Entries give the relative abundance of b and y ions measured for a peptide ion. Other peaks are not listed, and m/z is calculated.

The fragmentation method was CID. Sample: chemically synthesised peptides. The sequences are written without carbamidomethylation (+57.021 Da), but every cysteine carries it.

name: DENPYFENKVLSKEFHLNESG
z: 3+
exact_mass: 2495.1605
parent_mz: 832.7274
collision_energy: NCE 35
peaks:
  245.077: 2  # b2
  292.114: 1  # y3
  359.120: 3  # b3
  402.188: 1  # y7++
  406.157: 1  # y4
  456.173: 1  # b4
  519.241: 2  # y5
  530.757: 1  # y9++
  569.246: 1  # b9++
  574.273: 2  # y10++
  619.236: 2  # b5
  630.815: 1  # y11++
  656.300: 7  # y6
  675.322: 2  # b11++
  680.349: 1  # y12++
  718.838: 2  # b12++
  744.396: 2  # y13++
  766.304: 3  # b6
  782.886: 5  # b13++
  801.418: 4  # y14++
  803.368: 5  # y7
  847.407: 3  # b14++
  865.939: 7  # y15++
  895.347: 1  # b7
  920.941: 4  # b15++
  932.411: 6  # y8
  939.473: 15  # y16++
  989.471: 16  # b16++
  1009.390: 1  # b8
  1021.005: 5  # y17++
  1046.013: 21  # b17++
  1060.506: 12  # y9
  1069.531: 100  # y18++
  1103.034: 8  # b18++
  1126.553: 19  # y19++
  1137.485: 1  # b9
  1147.538: 6  # y10
  1167.556: 5  # b19++
  1211.072: 1  # b20++
  1236.553: 2  # b10
  1260.622: 3  # y11
  1349.637: 2  # b11
  1359.690: 1  # y12
  1436.669: 1  # b12
  1487.785: 1  # y13
  1564.764: 1  # b13
  1601.828: 1  # y14
  1693.807: 1  # b14
  1730.871: 1  # y15
  1840.875: 1  # b15
  1877.939: 1  # y16

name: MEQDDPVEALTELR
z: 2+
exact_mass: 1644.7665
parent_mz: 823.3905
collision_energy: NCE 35
peaks:
  261.090: 3  # b2
  288.203: 9  # y2
  389.149: 5  # b3
  416.232: 1  # y7++
  417.246: 10  # y3
  504.176: 9  # b4
  514.293: 2  # y9++
  518.293: 36  # y4
  619.203: 45  # b5
  629.320: 1  # y11++
  631.377: 25  # y5
  693.349: 35  # y12++
  702.414: 33  # y6
  716.256: 5  # b6
  757.870: 4  # y13++
  815.324: 28  # b7
  831.457: 23  # y7
  930.525: 6  # y8
  944.367: 19  # b8
  1015.404: 15  # b9
  1027.578: 100  # y9
  1128.488: 21  # b10
  1142.605: 23  # y10
  1229.535: 7  # b11
  1257.632: 22  # y11
  1358.578: 10  # b12
  1385.691: 8  # y12
  1471.662: 6  # b13
  1514.733: 1  # y13

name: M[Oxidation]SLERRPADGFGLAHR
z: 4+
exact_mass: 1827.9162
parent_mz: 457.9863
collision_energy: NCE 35
peaks:
  156.593: 4  # y2++
  166.105: 3  # y4+++
  175.119: 10  # y1
  185.112: 5  # y5+++
  192.111: 5  # y3++
  234.134: 1  # y6+++
  235.075: 2  # b2
  248.653: 7  # y4++
  253.142: 1  # y7+++
  277.164: 10  # y5++
  296.157: 1  # b7+++
  312.178: 22  # y2
  315.163: 2  # y9+++
  317.155: 2  # b5++
  319.836: 1  # b8+++
  348.159: 3  # b3
  350.698: 2  # y6++
  358.178: 2  # b9+++
  377.185: 3  # b10+++
  383.215: 51  # y3
  395.205: 7  # b6++
  399.548: 11  # y11+++
  426.208: 18  # b11+++
  436.722: 29  # y8++
  443.732: 13  # b7++
  451.581: 40  # y12+++
  472.241: 5  # y9++
  477.201: 5  # b4
  479.250: 3  # b8++
  494.596: 3  # y13+++
  496.299: 7  # y4
  506.589: 3  # b14+++
  520.767: 11  # y10++
  532.290: 3  # y14+++
  536.764: 12  # b9++
  552.275: 9  # b15+++
  553.320: 11  # y5
  561.301: 6  # y15+++
  565.275: 44  # b10++
  638.809: 23  # b11++
  667.320: 100  # b12++
  700.389: 2  # y6
  723.862: 30  # b13++
  741.390: 4  # y13++
  757.410: 2  # y7
  759.380: 12  # b14++
  789.404: 1  # b6
  827.910: 1  # b15++
  841.448: 1  # y15++
  943.474: 1  # y9
  1129.542: 1  # b10

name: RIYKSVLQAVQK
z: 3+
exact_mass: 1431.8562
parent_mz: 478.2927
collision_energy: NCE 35
peaks:
  147.113: 10  # y1
  223.142: 1  # y4++
  270.192: 8  # b2
  275.171: 7  # y2
  281.179: 4  # b4++
  287.171: 1  # y5++
  324.695: 13  # b5++
  343.713: 17  # y6++
  374.229: 29  # b6++
  374.240: 29  # y3
  393.248: 6  # y7++
  430.771: 11  # b7++
  433.256: 40  # b3
  436.764: 3  # y8++
  445.277: 48  # y4
  494.801: 6  # b8++
  500.811: 3  # y9++
  530.319: 24  # b9++
  561.351: 100  # b4
  573.336: 61  # y5
  579.853: 27  # b10++
  582.343: 32  # y10++
  638.885: 5  # y11++
  643.883: 44  # b11++
  648.383: 8  # b5
  686.420: 79  # y6
  747.451: 10  # b6
  785.488: 13  # y7
  860.535: 4  # b7
  872.520: 12  # y8
  988.594: 2  # b8
  1000.615: 1  # y9
  1059.631: 1  # b9
  1158.699: 2  # b10
  1163.678: 1  # y10

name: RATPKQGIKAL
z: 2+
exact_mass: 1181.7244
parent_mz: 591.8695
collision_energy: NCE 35
peaks:
  228.146: 2  # b2
  329.193: 18  # b3
  331.234: 12  # y3
  370.214: 3  # b7++
  426.246: 4  # b4
  427.777: 1  # y8++
  444.318: 3  # y4
  490.804: 100  # b9++
  501.340: 6  # y5
  513.819: 7  # y10++
  526.322: 93  # b10++
  554.341: 16  # b5
  629.398: 1  # y6
  682.399: 12  # b6
  739.421: 7  # b7
  852.505: 52  # b8
  854.546: 6  # y8
  955.594: 1  # y9
  980.600: 1  # b9
  1026.631: 5  # y10
  1051.637: 1  # b10

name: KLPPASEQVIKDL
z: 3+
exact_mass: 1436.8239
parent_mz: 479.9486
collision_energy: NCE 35
peaks:
  170.123: 1  # b3++
  242.186: 7  # b2
  247.129: 10  # y2
  254.168: 1  # b5++
  294.192: 2  # y5++
  297.684: 1  # b6++
  339.239: 3  # b3
  358.221: 5  # y6++
  362.205: 2  # b7++
  375.224: 9  # y3
  422.742: 3  # y7++
  426.235: 9  # b8++
  436.292: 11  # b4
  475.769: 1  # b9++
  488.308: 21  # y4
  501.777: 1  # y9++
  507.329: 2  # b5
  532.311: 12  # b10++
  550.303: 2  # y10++
  587.376: 9  # y5
  594.361: 2  # b6
  596.358: 32  # b11++
  598.830: 13  # y11++
  653.872: 100  # b12++
  715.435: 5  # y6
  723.404: 4  # b7
  844.477: 1  # y7
  851.462: 2  # b8
  931.509: 1  # y8
  950.531: 1  # b9
  1002.547: 1  # y9
  1063.615: 3  # b10

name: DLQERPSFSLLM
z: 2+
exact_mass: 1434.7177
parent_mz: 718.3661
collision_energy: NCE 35
peaks:
  229.118: 1  # b2
  263.142: 4  # y2
  357.177: 1  # b3
  370.190: 1  # b6++
  376.226: 1  # y3
  463.258: 1  # y4
  486.219: 1  # b4
  487.241: 1  # b8++
  530.757: 1  # b9++
  540.281: 1  # y9++
  587.299: 30  # b10++
  604.311: 3  # y10++
  610.327: 1  # y5
  642.321: 9  # b5
  643.841: 100  # b11++
  660.853: 1  # y11++
  739.373: 1  # b6
  794.412: 7  # y7
  826.405: 1  # b7
  950.513: 2  # y8
  973.474: 5  # b8
  1060.506: 3  # b9
  1079.555: 1  # y9
  1173.590: 17  # b10
  1207.614: 1  # y10
  1286.674: 2  # b11

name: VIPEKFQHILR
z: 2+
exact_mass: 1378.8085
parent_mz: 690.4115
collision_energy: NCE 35
peaks:
  213.160: 1  # b2
  288.203: 1  # y2
  310.213: 1  # b3
  401.287: 1  # y3
  407.240: 1  # y6++
  439.255: 1  # b4
  471.288: 3  # y7++
  490.272: 1  # b8++
  535.809: 1  # y8++
  538.346: 2  # y4
  567.350: 4  # b5
  584.335: 100  # y9++
  603.356: 1  # b10++
  640.877: 2  # y10++
  666.405: 3  # y5
  714.419: 1  # b6
  813.473: 7  # y6
  842.477: 1  # b7
  941.568: 3  # y7
  979.536: 1  # b8
  1070.611: 1  # y8
  1092.620: 1  # b9
  1167.663: 9  # y9
  1205.704: 1  # b10
  1280.747: 1  # y10

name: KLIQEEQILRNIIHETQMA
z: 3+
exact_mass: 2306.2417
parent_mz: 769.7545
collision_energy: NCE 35
peaks:
  221.095: 1  # y2
  242.168: 3  # b4++
  242.186: 3  # b2
  306.689: 1  # b5++
  349.154: 1  # y3
  355.270: 3  # b3
  371.211: 1  # b6++
  415.197: 1  # y7++
  435.240: 1  # b7++
  450.202: 3  # y4
  483.329: 1  # b4
  528.761: 1  # y9++
  548.324: 1  # b9++
  579.244: 3  # y5
  612.372: 4  # b5
  626.375: 4  # b10++
  663.353: 4  # y11++
  683.396: 9  # b11++
  716.303: 29  # y6
  739.938: 100  # b12++
  741.414: 14  # b6
  783.925: 4  # y13++
  796.480: 32  # b13++
  829.387: 6  # y7
  848.446: 5  # y14++
  865.010: 51  # b14++
  869.473: 2  # b7
  912.967: 5  # y15++
  929.531: 48  # b15++
  942.471: 2  # y8
  976.997: 12  # y16++
  980.055: 38  # b16++
  982.557: 2  # b8
  1033.539: 36  # y17++
  1044.084: 36  # b17++
  1056.514: 3  # y9
  1090.081: 35  # y18++
  1095.641: 2  # b9
  1109.604: 5  # b18++
  1212.615: 1  # y10
  1251.742: 1  # b10
  1325.699: 1  # y11
  1365.785: 1  # b11
  1438.783: 1  # y12
  1478.869: 1  # b12
  1566.842: 1  # y13
  1591.953: 2  # b13

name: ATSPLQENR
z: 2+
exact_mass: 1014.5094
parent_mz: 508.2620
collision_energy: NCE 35
peaks:
  173.092: 4  # b2
  175.119: 1  # y1
  260.124: 1  # b3
  273.635: 1  # y4++
  289.162: 6  # y2
  330.177: 1  # y5++
  357.177: 1  # b4
  378.704: 51  # y6++
  418.204: 8  # y3
  422.220: 100  # y7++
  470.261: 2  # b5
  472.743: 4  # y8++
  546.263: 18  # y4
  598.320: 3  # b6
  659.347: 3  # y5
  727.362: 2  # b7
  756.400: 40  # y6
  841.405: 1  # b8
  843.432: 22  # y7
  944.480: 1  # y8